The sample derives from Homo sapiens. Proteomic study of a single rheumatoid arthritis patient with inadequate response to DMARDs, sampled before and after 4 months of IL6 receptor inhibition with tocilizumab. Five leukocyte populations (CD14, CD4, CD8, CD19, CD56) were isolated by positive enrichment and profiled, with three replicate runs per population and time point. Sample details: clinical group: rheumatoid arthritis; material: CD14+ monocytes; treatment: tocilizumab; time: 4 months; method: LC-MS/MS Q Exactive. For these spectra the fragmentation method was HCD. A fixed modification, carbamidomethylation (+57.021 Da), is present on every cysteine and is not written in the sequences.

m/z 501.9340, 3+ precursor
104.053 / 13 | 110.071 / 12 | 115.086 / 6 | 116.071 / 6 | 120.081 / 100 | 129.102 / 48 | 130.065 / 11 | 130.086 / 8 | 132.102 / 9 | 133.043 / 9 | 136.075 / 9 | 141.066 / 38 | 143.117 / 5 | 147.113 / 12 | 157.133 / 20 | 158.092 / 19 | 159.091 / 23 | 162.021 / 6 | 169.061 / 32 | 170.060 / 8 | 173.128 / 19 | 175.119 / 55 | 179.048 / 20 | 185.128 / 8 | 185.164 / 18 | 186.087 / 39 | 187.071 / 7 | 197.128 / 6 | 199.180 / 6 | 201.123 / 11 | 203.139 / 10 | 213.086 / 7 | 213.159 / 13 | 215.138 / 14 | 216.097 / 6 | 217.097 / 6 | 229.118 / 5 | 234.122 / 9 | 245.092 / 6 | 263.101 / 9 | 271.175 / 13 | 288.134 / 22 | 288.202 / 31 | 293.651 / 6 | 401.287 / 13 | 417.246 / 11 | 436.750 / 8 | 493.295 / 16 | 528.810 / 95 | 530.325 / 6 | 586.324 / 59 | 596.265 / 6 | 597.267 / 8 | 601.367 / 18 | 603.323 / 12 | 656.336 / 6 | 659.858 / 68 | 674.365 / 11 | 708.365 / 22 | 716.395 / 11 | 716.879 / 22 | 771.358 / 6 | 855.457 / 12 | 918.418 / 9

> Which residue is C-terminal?
R (arginine).

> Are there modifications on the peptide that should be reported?
None to report.

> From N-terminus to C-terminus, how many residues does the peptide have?
The peptide has 13 residues.

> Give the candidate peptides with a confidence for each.
ANFDAIRDAEILR
Certainty: 99%

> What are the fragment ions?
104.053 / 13 ? | 110.071 / 12 ? | 115.086 / 6 ? | 116.071 / 6 ? | 120.081 / 100 immonium F | 129.102 / 48 ? | 130.065 / 11 ? | 130.086 / 8 ? | 132.102 / 9 ? | 133.043 / 9 ? | 136.075 / 9 ? | 141.066 / 38 ? | 143.117 / 5 ? | 147.113 / 12 ? | 157.133 / 20 int(AI-CO) | 158.092 / 19 a2 | 159.091 / 23 ? | 162.021 / 6 ? | 169.061 / 32 b2-NH3 | 170.060 / 8 ? | 173.128 / 19 ? | 175.119 / 55 y1 | 179.048 / 20 ? | 185.128 / 8 int(AI) | 185.164 / 18 ? | 186.087 / 39 b2 | 187.071 / 7 int(DA) | 197.128 / 6 ? | 199.180 / 6 ? | 201.123 / 11 ? | 203.139 / 10 ? | 213.086 / 7 ? | 213.159 / 13 ? | 215.138 / 14 ? | 216.097 / 6 ? | 217.097 / 6 ? | 229.118 / 5 ? | 234.122 / 9 ? | 245.092 / 6 ? | 263.101 / 9 int(FD) | 271.175 / 13 y2-NH3 | 288.134 / 22 ? | 288.202 / 31 y2 | 293.651 / 6 ? | 401.287 / 13 y3 | 417.246 / 11 ? | 436.750 / 8 y7^2+ | 493.295 / 16 y8^2+ | 528.810 / 95 y9^2+ | 530.325 / 6 y4 | 586.324 / 59 y10^2+ | 596.265 / 6 ? | 597.267 / 8 ? | 601.367 / 18 y5 | 603.323 / 12 ? | 656.336 / 6 b12-H2O^2+ | 659.858 / 68 y11^2+ | 674.365 / 11 ? | 708.365 / 22 y12-NH3^2+ | 716.395 / 11 y6 | 716.879 / 22 y12^2+ | 771.358 / 6 ? | 855.457 / 12 ? | 918.418 / 9 ?